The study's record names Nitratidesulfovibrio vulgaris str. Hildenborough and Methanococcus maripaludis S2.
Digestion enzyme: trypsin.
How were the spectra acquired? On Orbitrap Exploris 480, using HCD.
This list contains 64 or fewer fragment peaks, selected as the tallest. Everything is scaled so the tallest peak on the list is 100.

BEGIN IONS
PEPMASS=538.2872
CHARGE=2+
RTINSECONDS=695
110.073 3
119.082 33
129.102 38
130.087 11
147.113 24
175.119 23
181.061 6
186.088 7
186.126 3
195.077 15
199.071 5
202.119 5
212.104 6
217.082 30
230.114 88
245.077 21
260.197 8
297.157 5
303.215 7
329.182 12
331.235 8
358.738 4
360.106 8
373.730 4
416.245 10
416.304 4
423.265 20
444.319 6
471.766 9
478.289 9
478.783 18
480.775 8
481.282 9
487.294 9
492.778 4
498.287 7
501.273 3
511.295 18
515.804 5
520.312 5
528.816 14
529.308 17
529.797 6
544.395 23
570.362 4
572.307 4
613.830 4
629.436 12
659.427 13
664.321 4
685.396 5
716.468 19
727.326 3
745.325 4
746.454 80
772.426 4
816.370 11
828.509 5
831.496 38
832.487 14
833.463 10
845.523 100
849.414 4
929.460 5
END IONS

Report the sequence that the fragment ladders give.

With m/z 538.2872 and charge 2+, the precursor has a neutral mass of 1074.560 Da.

With water plus a proton (19.018) as the starting point, the y ladder from the C-terminus reads:
y1 147.113: +128.095 = K
y2 260.197: +113.084 = L/I
y3 331.235: +71.038 = A
y4 444.319: +113.084 = L/I
y6 629.436: +185.117 = a mass that would fit G + K
y7 716.468: +87.032 = S
y8 831.496: +115.028 = D
Intact peptide (MH+) less the final y ion: 244.07 = a mass that would fit D + E, or M(+15.99) + P

From a start of one proton (1.007), the b ions read from the N-terminal end:
b2 245.077: +244.070 = a mass that would fit D + E, or M(+15.99) + P
b3 360.106: +115.029 = D
b? 816.370: +456.264 = a gap that this step does not resolve
b? 929.460: +113.090 = L/I
End of the b ladder to MH+ - H2O: 128.10 = K

That gives <244.070>DS<185.117>LALK; these steps do not settle the rest. Each L may be isoleucine.

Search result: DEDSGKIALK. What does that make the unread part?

The gap of 244.070 is DE, calculated 244.070.
The gap of 185.117 is GK, calculated 185.116.
Whole peptide: calculated 1074.556 Da, measured 1074.560.

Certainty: 99%
Assigned peaks:
- 147.113: y(1)
- 260.197: y(2)
- 331.235: y(3)
- 444.319: y(4)
- 629.436: y(6)
- 716.468: y(7)
- 358.738: y(7)^2
- 831.496: y(8)
- 480.775: y(9)^2
- 245.077: b(2)
- 360.106: b(3)
- 816.370: b(8)
- 929.460: b(9)
- 129.102: y(1)-H2O
- 130.087: y(1)-NH3
- 471.766: y(9)-H2O^2
- 727.326: b(7)-H2O
- 217.082: a(2)